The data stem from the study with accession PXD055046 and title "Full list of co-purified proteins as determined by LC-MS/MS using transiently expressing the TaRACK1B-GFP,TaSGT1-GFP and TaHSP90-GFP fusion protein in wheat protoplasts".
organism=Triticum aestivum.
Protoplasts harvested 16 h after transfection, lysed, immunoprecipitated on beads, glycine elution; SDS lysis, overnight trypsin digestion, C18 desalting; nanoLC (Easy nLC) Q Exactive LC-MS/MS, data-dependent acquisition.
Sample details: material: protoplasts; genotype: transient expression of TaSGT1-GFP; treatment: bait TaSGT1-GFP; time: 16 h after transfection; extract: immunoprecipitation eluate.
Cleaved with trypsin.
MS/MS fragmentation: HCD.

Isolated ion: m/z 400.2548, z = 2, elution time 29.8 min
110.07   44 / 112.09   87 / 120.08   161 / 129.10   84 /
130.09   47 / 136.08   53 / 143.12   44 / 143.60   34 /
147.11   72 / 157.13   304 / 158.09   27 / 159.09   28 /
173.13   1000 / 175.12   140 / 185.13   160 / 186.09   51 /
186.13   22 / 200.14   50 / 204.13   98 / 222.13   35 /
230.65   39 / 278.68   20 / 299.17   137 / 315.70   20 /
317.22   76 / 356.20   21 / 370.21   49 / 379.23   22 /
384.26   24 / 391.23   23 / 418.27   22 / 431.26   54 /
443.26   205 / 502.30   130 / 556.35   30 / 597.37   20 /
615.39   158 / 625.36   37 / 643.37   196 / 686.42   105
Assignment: LAIANIGK (99%)
PTMs: none | Formula: C36H66N10O10 | Calculated monoisotopic mass: 798.4963 Da | Share of listed intensity explained: 39% | Bonds covered: 7 of 7 | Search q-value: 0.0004 | Residues whose order the peaks leave open: none
Annotation: 129.10 y1-18 | 130.09 y1-17 | 147.11 y1 | 157.13 a2 | 185.13 b2 | 186.13 y2-18 | 204.13 y2 | 299.17 int(IAN) | 317.22 y3 | 356.20 int(ANIG) | 370.21 int(AIAN) | 431.26 y4 | 502.30 y5 | 615.39 y6 | 686.42 y7